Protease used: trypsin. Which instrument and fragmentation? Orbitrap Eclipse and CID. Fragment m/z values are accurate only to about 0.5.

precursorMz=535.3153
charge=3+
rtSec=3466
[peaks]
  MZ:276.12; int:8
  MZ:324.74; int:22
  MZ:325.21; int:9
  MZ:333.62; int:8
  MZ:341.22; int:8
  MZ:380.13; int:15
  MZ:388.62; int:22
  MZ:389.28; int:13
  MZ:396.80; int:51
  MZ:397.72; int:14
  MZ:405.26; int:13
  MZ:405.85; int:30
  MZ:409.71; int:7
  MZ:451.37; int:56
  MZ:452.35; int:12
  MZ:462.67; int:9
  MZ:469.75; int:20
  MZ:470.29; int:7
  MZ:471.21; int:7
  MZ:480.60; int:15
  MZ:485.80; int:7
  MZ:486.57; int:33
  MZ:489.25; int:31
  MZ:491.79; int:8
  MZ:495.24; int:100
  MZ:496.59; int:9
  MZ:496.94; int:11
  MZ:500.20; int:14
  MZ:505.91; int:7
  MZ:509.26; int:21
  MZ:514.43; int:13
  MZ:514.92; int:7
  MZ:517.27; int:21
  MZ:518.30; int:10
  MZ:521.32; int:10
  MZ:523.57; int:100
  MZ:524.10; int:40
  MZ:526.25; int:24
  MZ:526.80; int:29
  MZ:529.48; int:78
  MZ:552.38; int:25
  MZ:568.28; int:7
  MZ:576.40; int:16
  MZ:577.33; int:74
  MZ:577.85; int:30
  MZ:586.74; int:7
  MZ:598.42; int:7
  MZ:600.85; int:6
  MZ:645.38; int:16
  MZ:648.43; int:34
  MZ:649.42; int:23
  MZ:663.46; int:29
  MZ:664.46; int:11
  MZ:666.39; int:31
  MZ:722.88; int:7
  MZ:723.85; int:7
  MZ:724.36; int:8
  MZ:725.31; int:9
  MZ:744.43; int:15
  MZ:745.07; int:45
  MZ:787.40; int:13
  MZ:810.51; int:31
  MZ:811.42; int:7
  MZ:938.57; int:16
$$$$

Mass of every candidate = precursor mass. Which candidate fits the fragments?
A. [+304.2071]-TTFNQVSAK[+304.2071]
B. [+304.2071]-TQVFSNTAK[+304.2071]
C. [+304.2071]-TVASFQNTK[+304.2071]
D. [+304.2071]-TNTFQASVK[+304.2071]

(C)
b and y ions matched to peaks: 2 for A, 3 for B, 12 for C and 3 for D.

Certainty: near certain
Annotation: 396.80 [b5-H2O^2]; 405.85 [b5^2]; 451.37 [y1]; 452.35 [y1 isotope]; 469.75 [b6^2]; 471.21 [y5^2]; 505.91 [y6-H2O^2]; 514.92 [y6^2]; 526.80 [b7^2]; 529.48 [parent-H2O^3]; 552.38 [y2]; 568.28 [b8-H2O^2]; 576.40 [b3]; 577.33 [b8^2]; 645.38 [b4-H2O]; 663.46 [b4]; 664.46 [b4 isotope]; 666.39 [y3]; 810.51 [b5]; 811.42 [b5 isotope]; 938.57 [b6]